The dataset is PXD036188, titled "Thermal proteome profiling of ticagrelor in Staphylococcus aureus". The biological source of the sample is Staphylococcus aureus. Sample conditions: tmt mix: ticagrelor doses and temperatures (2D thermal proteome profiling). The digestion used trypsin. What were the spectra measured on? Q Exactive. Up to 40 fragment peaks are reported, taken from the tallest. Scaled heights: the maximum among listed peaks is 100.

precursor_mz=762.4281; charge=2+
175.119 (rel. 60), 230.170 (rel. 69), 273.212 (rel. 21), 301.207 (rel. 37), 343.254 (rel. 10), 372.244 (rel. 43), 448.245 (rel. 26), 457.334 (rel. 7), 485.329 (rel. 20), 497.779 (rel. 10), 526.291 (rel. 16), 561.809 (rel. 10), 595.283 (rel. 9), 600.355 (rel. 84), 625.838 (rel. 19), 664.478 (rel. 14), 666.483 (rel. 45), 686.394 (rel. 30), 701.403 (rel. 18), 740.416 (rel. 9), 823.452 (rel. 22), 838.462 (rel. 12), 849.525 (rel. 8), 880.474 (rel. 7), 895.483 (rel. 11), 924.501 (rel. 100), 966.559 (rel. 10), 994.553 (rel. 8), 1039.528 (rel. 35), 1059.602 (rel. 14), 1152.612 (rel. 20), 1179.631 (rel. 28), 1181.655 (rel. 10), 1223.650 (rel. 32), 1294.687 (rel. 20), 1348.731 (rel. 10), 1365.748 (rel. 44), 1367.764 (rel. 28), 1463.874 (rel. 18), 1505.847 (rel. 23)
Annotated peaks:
175.12	y1
230.17	cleaved tag
273.21	a1
301.21	b1
372.24	b2
448.25	b7²⁺
457.33	a3
485.33	b3
497.78	b8²⁺
526.29	b9²⁺
561.81	b10²⁺
600.36	b4
625.84	b12²⁺
686.39	y8
701.40	b5
823.45	y9
838.46	b6
895.48	b7
924.50	y10
966.56	a8
994.55	b8
1039.53	y11
1152.61	y12
1179.63	b11
1223.65	y13
Suggested sequence: [+229.1629]-AAIDTHGVGAGAVR
Certainty: high
Modifications: a TMT 6/10/11-plex tag on the N-terminus
Elemental formula: C62[13C]4H111N20[15N]O20
Monoisotopic mass: 1522.8419 Da
Mass error: -0.2 ppm
Bond coverage: 13 of 13
Organism: Staphylococcus aureus
Precursor neutral mass: 1522.842 Da
Residues the ladder does not order: none